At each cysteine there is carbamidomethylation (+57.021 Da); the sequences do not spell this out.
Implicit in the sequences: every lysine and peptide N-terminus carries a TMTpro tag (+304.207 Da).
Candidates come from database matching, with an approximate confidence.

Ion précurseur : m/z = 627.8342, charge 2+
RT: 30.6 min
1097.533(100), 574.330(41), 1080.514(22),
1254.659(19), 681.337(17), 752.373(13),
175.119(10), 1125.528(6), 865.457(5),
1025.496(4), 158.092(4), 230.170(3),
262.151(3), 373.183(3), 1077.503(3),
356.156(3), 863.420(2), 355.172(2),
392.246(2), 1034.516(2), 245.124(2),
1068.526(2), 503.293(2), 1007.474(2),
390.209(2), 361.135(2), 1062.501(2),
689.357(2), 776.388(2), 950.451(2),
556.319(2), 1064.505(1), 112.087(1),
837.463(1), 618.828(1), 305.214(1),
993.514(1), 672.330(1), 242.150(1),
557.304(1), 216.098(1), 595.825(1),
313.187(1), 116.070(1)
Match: SSSDALQSR (high)
PTMs: only the fixed ones | Monoisotopic mass: 1253.6536 Da | Error: +0.2 ppm | Matched intensity: 47% | Backbone bonds with an ion: 8 of 8 | Taxon: Mus musculus | Observed mass: 1253.654 Da | Stretches of unproven order: none
Ions assigned:
175.119  y1
262.151  y2
390.209  y3
503.293  y4
574.330  y5
689.357  y6
776.388  y7
863.420  y8
392.246  b1
681.337  b4
752.373  b5
865.457  b6
993.514  b7
158.092  y1-NH3
245.124  y2-NH3
373.183  y3-NH3
556.319  y5-H2O
557.304  y5-NH3
672.330  y6-NH3
837.463  a6
618.828  p-H2O++
1254.659  p
313.187  int. ALQ
361.135  int. SSDA
112.087  imm R-NH3
305.214  cleaved tag

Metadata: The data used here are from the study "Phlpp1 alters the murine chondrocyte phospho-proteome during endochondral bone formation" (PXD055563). Biological source: Mus musculus. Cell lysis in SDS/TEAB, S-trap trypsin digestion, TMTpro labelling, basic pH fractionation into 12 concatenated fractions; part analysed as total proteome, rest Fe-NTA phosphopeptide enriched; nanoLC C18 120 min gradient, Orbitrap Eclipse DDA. Conditions of this sample: material: chondrocytes; extract: total protein (unenriched); fraction: 04. Proteins were subjected to digestion with trypsin.